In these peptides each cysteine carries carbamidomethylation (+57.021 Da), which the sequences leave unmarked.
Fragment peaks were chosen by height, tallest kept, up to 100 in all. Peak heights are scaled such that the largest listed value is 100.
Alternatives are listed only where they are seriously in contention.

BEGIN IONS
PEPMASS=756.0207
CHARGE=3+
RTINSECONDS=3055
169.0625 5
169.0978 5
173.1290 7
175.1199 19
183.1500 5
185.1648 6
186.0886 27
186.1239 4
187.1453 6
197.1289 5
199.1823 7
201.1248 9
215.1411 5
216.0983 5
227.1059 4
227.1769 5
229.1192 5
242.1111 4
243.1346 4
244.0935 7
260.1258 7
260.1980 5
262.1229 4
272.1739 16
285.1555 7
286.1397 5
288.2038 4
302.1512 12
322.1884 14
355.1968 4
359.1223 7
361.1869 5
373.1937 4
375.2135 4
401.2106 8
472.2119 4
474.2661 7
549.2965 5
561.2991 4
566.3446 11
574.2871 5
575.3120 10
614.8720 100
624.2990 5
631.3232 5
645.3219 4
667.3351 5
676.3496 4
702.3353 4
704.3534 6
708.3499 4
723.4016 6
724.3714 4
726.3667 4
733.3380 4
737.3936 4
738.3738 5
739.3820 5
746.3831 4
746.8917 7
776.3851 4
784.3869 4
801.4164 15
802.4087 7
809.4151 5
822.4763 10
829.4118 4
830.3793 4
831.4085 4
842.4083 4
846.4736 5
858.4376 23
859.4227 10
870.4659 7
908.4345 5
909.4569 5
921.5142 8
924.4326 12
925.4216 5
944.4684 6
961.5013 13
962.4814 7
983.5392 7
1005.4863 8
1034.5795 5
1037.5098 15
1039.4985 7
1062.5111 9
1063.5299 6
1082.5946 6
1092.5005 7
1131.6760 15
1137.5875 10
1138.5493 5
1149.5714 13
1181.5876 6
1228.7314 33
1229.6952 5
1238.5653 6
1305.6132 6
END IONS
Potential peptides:
  (fo)-SGADLNM(ox)DIGVSGFGPETAIDR [highly likely]
PTMs: formylation on the N-terminus and oxidation on M7 | Formula: C94H148N26O37S | Theoretical neutral mass: 2265.0219 Da | Bond coverage: 12 of 21 | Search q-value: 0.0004 | Protein: Low-density lipoprotein receptor-related protein 2 (LRP2, P98164) | Location: 4481-4502
Explained peaks:
858.4376 → y8
175.1199 → y1
801.4164 → y7
1149.5714 → y11
575.3120 → y5
1062.5111 → y10
1005.4863 → y9
401.2106 → y7++
359.1223 → b4
244.0935 → b3
474.2661 → y4
704.3534 → y6
216.0983 → a3
784.3869 → y7-NH3
472.2119 → b5

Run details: Taxon: Homo sapiens. Sample details: material: kidney biopsy, formalin-fixed paraffin-embedded; clinical group: focal segmental glomerulosclerosis (children). The proteins were cleaved with trypsin. Instrument: Q Exactive HF, HCD.